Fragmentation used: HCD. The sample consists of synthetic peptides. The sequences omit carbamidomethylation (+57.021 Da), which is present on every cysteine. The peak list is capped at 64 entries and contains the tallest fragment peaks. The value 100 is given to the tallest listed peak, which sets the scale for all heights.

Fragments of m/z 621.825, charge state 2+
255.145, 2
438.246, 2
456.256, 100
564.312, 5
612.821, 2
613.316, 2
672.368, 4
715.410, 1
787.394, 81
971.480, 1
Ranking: {"DSLRISDPSPR": 0.90}
Modified residues: none | Formula: C51H87N17O19 | Monoisotopic mass: 1241.6364 Da | Explained intensity: 99% | Bonds covered: 4 of 10 | Measured neutral mass: 1241.635 Da | Order taken from the database: S2-S6, P8-S9, P10-R11
Ion assignments: y(2)-NH3 (255.145), y(4)-H2O (438.246), y(4) (456.256), y(10)++ (564.312), prec-H2O++ (612.821), prec-NH3++ (613.316), b(6) (672.368), b(7) (787.394), b(9) (971.480)